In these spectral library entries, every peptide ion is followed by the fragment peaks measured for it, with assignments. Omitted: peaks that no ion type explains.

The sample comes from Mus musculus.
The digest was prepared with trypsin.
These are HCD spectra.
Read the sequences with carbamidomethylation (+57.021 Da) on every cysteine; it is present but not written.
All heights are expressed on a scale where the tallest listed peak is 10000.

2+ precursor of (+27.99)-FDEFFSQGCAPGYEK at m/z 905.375
peak_mz:102.055; int:2135; id:E immonium
peak_mz:120.081; int:2222; id:F immonium
peak_mz:129.102; int:421; id:y1-H2O
peak_mz:130.086; int:398; id:y1-NH3
peak_mz:136.076; int:254; id:Y immonium
peak_mz:147.113; int:834; id:y1
peak_mz:148.076; int:274; id:a1
peak_mz:155.081; int:357; id:int. PG
peak_mz:176.071; int:173; id:b1
peak_mz:216.098; int:261; id:int. SQ
peak_mz:235.108; int:276; id:int. FS
peak_mz:245.077; int:2590; id:int. DE
peak_mz:258.145; int:822; id:y2-H2O
peak_mz:267.149; int:545; id:int. FF-CO
peak_mz:276.156; int:1061; id:y2
peak_mz:291.098; int:4648; id:b2
peak_mz:295.144; int:352; id:int. FF
peak_mz:318.145; int:580; id:int. PGY
peak_mz:392.145; int:1027; id:a3
peak_mz:402.130; int:1610; id:b3-H2O
peak_mz:420.140; int:9409; id:b3
peak_mz:420.188; int:221; id:int. FSQG
peak_mz:439.219; int:587; id:y3
peak_mz:447.188; int:1353; id:int. PGYE
peak_mz:496.242; int:563; id:y4
peak_mz:539.214; int:572; id:a4
peak_mz:549.198; int:371; id:b4-H2O
peak_mz:567.209; int:3811; id:b4
peak_mz:575.283; int:783; id:y5-H2O
peak_mz:593.293; int:10000; id:y5
peak_mz:646.322; int:250; id:y6-H2O
peak_mz:664.330; int:2111; id:y6
peak_mz:714.278; int:792; id:b5
peak_mz:783.298; int:225; id:b6-H2O
peak_mz:801.308; int:225; id:b6
peak_mz:824.361; int:659; id:y7
peak_mz:881.383; int:3423; id:y8
peak_mz:968.383; int:161; id:b8-H2O
peak_mz:986.390; int:341; id:b8
peak_mz:991.429; int:181; id:y9-H2O
peak_mz:992.415; int:861; id:y9-NH3
peak_mz:1009.442; int:839; id:y9
peak_mz:1078.459; int:230; id:y10-H2O
peak_mz:1096.474; int:3831; id:y10
peak_mz:1225.531; int:184; id:y11-H2O
peak_mz:1226.516; int:200; id:y11-NH3
peak_mz:1243.542; int:2103; id:y11
peak_mz:1390.612; int:327; id:y12
Conf.: 85%

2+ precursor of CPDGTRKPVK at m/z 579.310
peak_mz:129.102; int:5909; id:y1-H2O
peak_mz:130.086; int:3718; id:y1-NH3
peak_mz:133.043; int:6083; id:a1
peak_mz:147.112; int:6421; id:y1
peak_mz:169.133; int:1191; id:int. PV-CO
peak_mz:197.128; int:812; id:int. PV
peak_mz:230.095; int:1938; id:a2
peak_mz:246.181; int:646; id:y2
peak_mz:258.090; int:1584; id:b2
peak_mz:343.233; int:2864; id:y3
peak_mz:373.117; int:4318; id:b3
peak_mz:384.247; int:812; id:y7-H2O^2+
peak_mz:393.252; int:2928; id:y7^2+
peak_mz:408.194; int:607; id:b7^2+
peak_mz:443.272; int:867; id:int. GTRK
peak_mz:450.766; int:1376; id:y8^2+
peak_mz:456.721; int:951; id:b8^2+
peak_mz:471.328; int:720; id:y4
peak_mz:490.287; int:2116; id:y9-H2O^2+
peak_mz:497.249; int:1692; id:b9-H2O^2+
peak_mz:497.744; int:1084; id:b9-NH3^2+
peak_mz:499.292; int:8309; id:y9^2+
peak_mz:506.255; int:4392; id:b9^2+
peak_mz:570.302; int:10000; id:p-H2O^2+
peak_mz:627.429; int:626; id:y5
peak_mz:655.351; int:618; id:int. PDGTRK
peak_mz:687.287; int:976; id:b6
peak_mz:728.477; int:919; id:y6
peak_mz:767.488; int:637; id:y7-H2O
peak_mz:785.498; int:7118; id:y7
peak_mz:798.355; int:1543; id:b7-NH3
peak_mz:815.382; int:3728; id:b7
peak_mz:882.514; int:691; id:y8-H2O
peak_mz:883.500; int:892; id:y8-NH3
peak_mz:900.525; int:5642; id:y8
peak_mz:983.508; int:2404; id:a9
peak_mz:994.477; int:1203; id:b9-NH3
peak_mz:997.577; int:3049; id:y9
peak_mz:1011.502; int:3637; id:b9
Conf.: 99%

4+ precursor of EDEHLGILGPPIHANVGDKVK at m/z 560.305
peak_mz:102.055; int:1467; id:a1
peak_mz:110.071; int:3728; id:H immonium
peak_mz:127.087; int:6074; id:int. GP-CO
peak_mz:129.102; int:6543; id:y1-H2O
peak_mz:130.086; int:1451; id:y1-NH3
peak_mz:143.118; int:958; id:int. LG-CO
peak_mz:147.113; int:3103; id:y1
peak_mz:155.082; int:3564; id:int. GP
peak_mz:171.113; int:857; id:int. LG
peak_mz:246.182; int:1697; id:y2
peak_mz:252.135; int:1855; id:int. GPP
peak_mz:374.277; int:1586; id:y3
peak_mz:425.579; int:2947; id:y12^3+
peak_mz:484.270; int:4082; id:y9^2+
peak_mz:493.168; int:2898; id:b4-H2O
peak_mz:511.179; int:1521; id:b4
peak_mz:540.813; int:862; id:y10^2+
peak_mz:546.327; int:1531; id:y5
peak_mz:589.339; int:6494; id:y11^2+
peak_mz:606.253; int:2037; id:b5-H2O
peak_mz:624.263; int:1335; id:b5
peak_mz:628.860; int:940; id:y12-H2O^2+
peak_mz:637.865; int:9810; id:y12^2+
peak_mz:663.274; int:9434; id:b6-H2O
peak_mz:666.376; int:10000; id:y13^2+
peak_mz:681.285; int:6709; id:b6
peak_mz:722.918; int:2661; id:y14^2+
peak_mz:759.437; int:1804; id:y7
peak_mz:766.374; int:1509; id:a7
peak_mz:776.358; int:6963; id:b7-H2O
peak_mz:794.369; int:5728; id:b7
peak_mz:830.474; int:3237; id:y8
peak_mz:946.464; int:749; id:b9-H2O
peak_mz:967.533; int:4316; id:y9
peak_mz:1080.618; int:1047; id:y10
peak_mz:1177.670; int:3604; id:y11
Conf.: 99%